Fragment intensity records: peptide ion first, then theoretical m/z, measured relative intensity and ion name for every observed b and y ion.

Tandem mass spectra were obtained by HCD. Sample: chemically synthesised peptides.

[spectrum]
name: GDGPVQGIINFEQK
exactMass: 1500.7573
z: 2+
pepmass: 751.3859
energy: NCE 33
|Mass|rel_int|Annotation|
|-----|-----|-----|
|948.515|999|y8|
|778.409|452|y6|
|665.325|428|y5|
|1076.573|327|y9|
|551.282|215|y4|
|275.171|206|y2|
|426.198|172|b5|
|147.113|164|y1|
|404.214|137|y3|
|891.493|135|y7|
|327.130|134|b4|
|1175.642|123|y10|
|230.077|60|b3|
|636.851|51|y11++|
|173.056|50|b2|
|554.257|49|b6|
|724.362|30|b8|
|611.278|25|b7|
|837.446|18|b9|
|1227.600|8|b12|

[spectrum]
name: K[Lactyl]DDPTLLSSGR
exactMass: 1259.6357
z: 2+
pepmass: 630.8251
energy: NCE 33
|Mass|rel_int|Annotation|
|-----|-----|-----|
|830.473|999|y8|
|175.119|534|y1|
|431.177|456|b3|
|406.204|370|y4|
|945.500|339|y9|
|519.289|338|y5|
|316.150|320|b2|
|1060.527|191|y10|
|733.420|189|y7|
|632.373|156|y6|
|232.140|126|y2|
|742.362|53|b6|
|319.172|41|y3|

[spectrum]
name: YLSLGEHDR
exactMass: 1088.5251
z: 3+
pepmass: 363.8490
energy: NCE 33
|Mass|rel_int|Annotation|
|-----|-----|-----|
|613.269|999|y5|
|175.119|693|y1|
|427.205|275|y3|
|726.353|168|y6|
|813.385|160|y7|
|307.138|142|y5++|
|214.106|128|y3++|
|290.146|118|y2|
|556.247|90|y4|
|363.680|73|y6++|
|407.196|31|y7++|
|278.627|30|y4++|
|277.155|24|b2|

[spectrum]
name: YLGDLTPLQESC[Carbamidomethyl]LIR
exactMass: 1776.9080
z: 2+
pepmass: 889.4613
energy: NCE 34
|Mass|rel_int|Annotation|
|-----|-----|-----|
|1115.588|999|y9|
|175.119|678|y1|
|277.155|243|b2|
|449.203|167|b4|
|1216.635|160|y10|
|905.451|147|y7|
|288.203|142|y2|
|648.350|130|y5|
|1018.535|123|y8|
|777.392|77|y6|
|334.176|69|b3|
|401.287|51|y3|
|663.335|50|b6|
|1501.768|49|y13|

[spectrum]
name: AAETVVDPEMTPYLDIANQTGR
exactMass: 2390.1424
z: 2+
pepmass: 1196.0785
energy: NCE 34
|Mass|rel_int|Annotation|
|-----|-----|-----|
|1247.638|999|y11|
|759.411|984|y7|
|1705.821|809|y15|
|143.081|571|b2|
|373.172|561|b4|
|272.124|350|b3|
|175.119|307|y1|
|1348.686|296|y12|
|646.327|277|y6|
|472.240|268|b5|
|874.438|194|y8|
|575.290|160|y5|
|333.188|131|y3|
|1820.848|108|y16|

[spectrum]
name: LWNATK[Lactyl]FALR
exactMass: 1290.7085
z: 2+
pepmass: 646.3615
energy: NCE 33
|Mass|rel_int|Annotation|
|-----|-----|-----|
|992.552|999|y8|
|807.472|315|y6|
|175.119|297|y1|
|878.509|280|y7|
|288.203|196|y2|
|300.171|182|b2|
|706.425|121|y5|
|506.309|104|y4|
|1178.632|61|y9|
|359.240|36|y3|

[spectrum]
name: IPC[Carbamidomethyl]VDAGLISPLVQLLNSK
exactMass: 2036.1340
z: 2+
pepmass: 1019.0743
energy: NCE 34
|Mass|rel_int|Annotation|
|-----|-----|-----|
|1098.652|999|y10|
|371.175|858|b3|
|348.188|819|y3|
|1011.620|804|y9|
|211.144|727|b2|
|713.329|670|b7|
|461.272|628|y4|
|574.356|587|y5|
|1211.736|582|y11|
|702.414|557|y6|
|826.413|541|b8|
|234.145|405|y2|
|585.270|307|b5|
|1381.841|293|y13|
|801.483|281|y7|
|1567.905|260|y15|
|939.497|239|b9|
|147.113|218|y1|
|1324.820|187|y12|
|656.307|143|b6|
|1026.529|134|b10|
|1666.974|133|y16|
|470.243|126|b4|
|1452.878|122|y14|
|1236.666|120|b12|

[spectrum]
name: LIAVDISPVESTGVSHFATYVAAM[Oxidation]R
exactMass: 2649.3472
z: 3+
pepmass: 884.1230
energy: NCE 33
|Mass|rel_int|Annotation|
|-----|-----|-----|
|227.175|999|b2|
|298.213|857|b3|
|1013.489|508|y19++|
|969.973|452|y18++|
|175.119|428|y1|
|898.445|269|y8|
|1269.604|248|y11|
|1425.694|174|y13|
|512.308|161|b5|
|464.229|143|y4|

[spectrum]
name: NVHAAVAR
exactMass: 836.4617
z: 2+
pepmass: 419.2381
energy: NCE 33
|Mass|rel_int|Annotation|
|-----|-----|-----|
|487.299|999|y5|
|312.682|600|y6++|
|175.119|460|y1|
|624.358|291|y6|
|416.262|182|y4|
|351.178|90|b3|
|422.215|36|b4|
|214.119|10|b2|